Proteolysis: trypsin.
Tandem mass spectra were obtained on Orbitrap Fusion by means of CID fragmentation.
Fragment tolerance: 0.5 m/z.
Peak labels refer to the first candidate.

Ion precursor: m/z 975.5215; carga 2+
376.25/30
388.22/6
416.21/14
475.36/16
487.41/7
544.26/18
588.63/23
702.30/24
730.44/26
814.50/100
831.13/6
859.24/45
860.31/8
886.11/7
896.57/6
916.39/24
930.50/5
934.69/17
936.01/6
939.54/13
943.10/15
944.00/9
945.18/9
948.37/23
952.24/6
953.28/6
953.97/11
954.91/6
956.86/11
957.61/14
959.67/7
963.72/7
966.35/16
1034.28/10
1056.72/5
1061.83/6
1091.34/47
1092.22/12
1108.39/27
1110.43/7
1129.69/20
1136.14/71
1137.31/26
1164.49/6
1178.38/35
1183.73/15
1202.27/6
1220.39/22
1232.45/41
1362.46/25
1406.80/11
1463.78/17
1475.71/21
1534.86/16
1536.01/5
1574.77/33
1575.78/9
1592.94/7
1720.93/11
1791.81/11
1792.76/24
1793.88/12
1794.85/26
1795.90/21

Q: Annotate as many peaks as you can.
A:
y1	376.25
a2	388.22
b2	416.21
y2	475.36
b3	487.41
b4	544.26
y3	588.63
a5	702.30
b5	730.44
y5	814.50
b6	859.24
b6 M+1	860.31
b7	916.39
y6-H2O	959.67
prec-H2O++	966.35
y8	1091.34
y8 M+1	1092.22
b11	1362.46
y10	1406.80
y11	1463.78
b12	1475.71
y12	1534.86
y12 M+1	1536.01
b13	1574.77
b13 M+1	1575.78

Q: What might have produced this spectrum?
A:
- [TMT6plex]-GEAGWEGGYPEIVK[TMT6plex] (0.99)

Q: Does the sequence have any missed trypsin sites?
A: None were missed.

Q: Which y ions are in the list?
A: y1, y2, y3, y5, y8, y10, y11 and y12.

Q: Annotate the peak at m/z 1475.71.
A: m/z 1475.71 corresponds to b12, i.e. the first 12 residues (GEAGWEGGYPEI), charge 1+.